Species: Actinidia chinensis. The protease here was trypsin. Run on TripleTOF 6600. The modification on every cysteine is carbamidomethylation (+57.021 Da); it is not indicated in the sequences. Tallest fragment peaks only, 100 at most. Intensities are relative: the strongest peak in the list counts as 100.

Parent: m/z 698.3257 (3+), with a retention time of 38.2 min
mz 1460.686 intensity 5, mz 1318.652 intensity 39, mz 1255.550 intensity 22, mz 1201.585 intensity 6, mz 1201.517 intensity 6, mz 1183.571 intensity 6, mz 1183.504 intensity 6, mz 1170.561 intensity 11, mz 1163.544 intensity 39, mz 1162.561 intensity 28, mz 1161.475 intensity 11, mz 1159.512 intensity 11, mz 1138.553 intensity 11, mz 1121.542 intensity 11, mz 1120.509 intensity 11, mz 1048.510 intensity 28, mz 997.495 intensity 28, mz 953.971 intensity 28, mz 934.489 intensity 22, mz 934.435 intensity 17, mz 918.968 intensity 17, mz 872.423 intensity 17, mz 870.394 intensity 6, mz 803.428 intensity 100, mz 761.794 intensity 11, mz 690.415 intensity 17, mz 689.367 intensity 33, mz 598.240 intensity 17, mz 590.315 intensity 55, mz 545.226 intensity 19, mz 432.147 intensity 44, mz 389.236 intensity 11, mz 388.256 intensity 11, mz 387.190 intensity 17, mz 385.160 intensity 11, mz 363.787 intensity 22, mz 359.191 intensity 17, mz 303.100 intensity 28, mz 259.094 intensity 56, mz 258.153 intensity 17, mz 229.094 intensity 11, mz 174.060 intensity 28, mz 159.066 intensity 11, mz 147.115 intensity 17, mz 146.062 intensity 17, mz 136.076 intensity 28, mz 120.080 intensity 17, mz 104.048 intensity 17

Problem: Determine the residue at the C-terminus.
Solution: K, that is, lysine.

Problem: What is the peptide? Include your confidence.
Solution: [Acetyl]-MEEITEGVNNMNVSDLQK
Probability correct: 99%

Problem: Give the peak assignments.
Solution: a1 = 146.062; y1 = 147.115; b1 = 174.060; internal NN = 229.094; internal EE = 259.094; b2 = 303.100; internal TEGV = 387.190; y3 = 388.256; b3 = 432.147; b4 = 545.226; y5 = 590.315; y7 = 803.428; y9 = 1048.510; b10 = 1159.512; y10 = 1162.561; y12 = 1318.652

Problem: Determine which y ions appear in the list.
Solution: y1, y3, y5, y7, y9, y10 and y12.